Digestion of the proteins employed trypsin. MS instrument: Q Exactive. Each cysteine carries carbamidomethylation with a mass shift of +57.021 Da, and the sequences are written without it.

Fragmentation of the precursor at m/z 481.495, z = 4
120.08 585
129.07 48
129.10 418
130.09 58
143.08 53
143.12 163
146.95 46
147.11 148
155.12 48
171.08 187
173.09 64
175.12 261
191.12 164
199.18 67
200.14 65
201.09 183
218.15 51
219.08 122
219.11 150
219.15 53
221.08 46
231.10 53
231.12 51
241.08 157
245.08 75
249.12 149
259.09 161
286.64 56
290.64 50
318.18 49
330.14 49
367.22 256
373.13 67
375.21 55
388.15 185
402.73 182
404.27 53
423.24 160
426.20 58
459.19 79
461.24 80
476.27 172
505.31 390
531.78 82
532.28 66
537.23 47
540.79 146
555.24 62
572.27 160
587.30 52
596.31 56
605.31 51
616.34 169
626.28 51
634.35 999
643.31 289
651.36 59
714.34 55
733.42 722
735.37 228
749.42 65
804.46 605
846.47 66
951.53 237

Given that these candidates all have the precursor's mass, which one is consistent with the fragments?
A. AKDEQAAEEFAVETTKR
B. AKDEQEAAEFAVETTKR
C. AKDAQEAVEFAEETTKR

A: AKDEQAAEEFAVETTKR. For the b and y ions, the match counts are 17 for A, 14 for B and 8 for C.

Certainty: confident
Ions assigned: 120.08 [immonium F] | 143.08 [internal AA] | 173.09 [internal AE-CO] | 175.12 [y1] | 191.12 [internal FA-CO] | 200.14 [b2] | 201.09 [internal AE] | 219.11 [internal FA] | 231.10 [internal ET] | 241.08 [internal EE-H2O] | 245.08 [internal DE] | 259.09 [internal EE] | 286.64 [b5 2+] | 318.18 [internal FAV] | 367.22 [y6 2+] | 373.13 [internal DEQ] | 402.73 [y7 2+] | 404.27 [y3] | 426.20 [b4-H2O] | 476.27 [y8 2+] | 505.31 [y4] | 531.78 [y9-H2O 2+] | 532.28 [y9-NH3 2+] | 540.79 [y9 2+] | 555.24 [b5-NH3] | 572.27 [b5] | 596.31 [y10-H2O 2+] | 605.31 [y10 2+] | 616.34 [y5-H2O] | 626.28 [b6-NH3] | 634.35 [y5] | 643.31 [b6] | 714.34 [b7] | 733.42 [y6] | 804.46 [y7] | 951.53 [y8]